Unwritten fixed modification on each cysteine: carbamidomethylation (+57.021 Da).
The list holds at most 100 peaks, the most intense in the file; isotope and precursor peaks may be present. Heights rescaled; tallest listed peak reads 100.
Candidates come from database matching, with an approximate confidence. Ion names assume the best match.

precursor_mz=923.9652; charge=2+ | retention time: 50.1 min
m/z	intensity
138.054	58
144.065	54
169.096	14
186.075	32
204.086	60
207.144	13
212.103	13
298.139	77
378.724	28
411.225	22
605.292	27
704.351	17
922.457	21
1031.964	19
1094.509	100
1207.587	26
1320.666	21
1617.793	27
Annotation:
m/z 212.103: b(2)-H2O
m/z 298.139: int. PAE
m/z 605.292: y(6)
m/z 704.351: y(7)
m/z 1094.509: y(11)
m/z 1207.587: y(12)
m/z 1320.666: y(13)
m/z 1617.793: y(16)
Candidates:
1) QTPAELLGDAFVSGEGQK: 90%
Formula: C80H127N21O29
Theoretical neutral mass: 1845.9109 Da
Precursor error: +2.7 ppm
Bonds covered: 6 of 17
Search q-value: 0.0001
Protein match: Apicoplast-associated thioredoxin family protein Atrx1 (TGGT1_312110, S7UTI6)
Taxon: Toxoplasma gondii
Neutral mass: 1845.916 Da

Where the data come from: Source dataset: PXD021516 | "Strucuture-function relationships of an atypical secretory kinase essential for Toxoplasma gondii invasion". Organism: Toxoplasma gondii GT1. Protease used: trypsin. Measurements were performed with Q Exactive Plus as the instrument.